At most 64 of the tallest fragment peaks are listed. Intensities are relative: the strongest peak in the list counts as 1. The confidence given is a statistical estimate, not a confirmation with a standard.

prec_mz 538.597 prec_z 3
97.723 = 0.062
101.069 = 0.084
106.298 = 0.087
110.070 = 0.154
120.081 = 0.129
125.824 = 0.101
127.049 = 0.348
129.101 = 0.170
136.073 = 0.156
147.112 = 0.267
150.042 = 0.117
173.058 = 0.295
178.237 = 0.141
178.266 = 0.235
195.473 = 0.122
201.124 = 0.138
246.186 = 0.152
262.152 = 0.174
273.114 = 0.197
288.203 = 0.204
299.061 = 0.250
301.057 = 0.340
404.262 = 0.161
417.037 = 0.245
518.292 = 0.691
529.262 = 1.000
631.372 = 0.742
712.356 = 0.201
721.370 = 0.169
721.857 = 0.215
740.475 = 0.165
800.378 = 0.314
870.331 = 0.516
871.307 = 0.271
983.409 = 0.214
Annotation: y1 = 147.112, y2 = 246.186, y5 = 518.292, y6 = 631.372, y13 2+ = 721.370, b2 = 173.058, b8 = 870.331, b9 = 983.409, y1-H2O = 129.101, y13-H2O 2+ = 712.356, Imm-H = 110.070
Assignment: GDESHTQDLLNSAVK, 90%
PTMs: none
Theoretical neutral mass: 1612.7693 Da
Explained intensity: 40%
Backbone bonds with an ion: 6 of 14
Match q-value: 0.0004
Residues whose order the peaks leave open: G1-D2, E3-D8, N11-A13

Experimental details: Sample conditions: organism: Saccharomyces cerevisiae. Protein cleavage by trypsin. Fragmentation: HCD.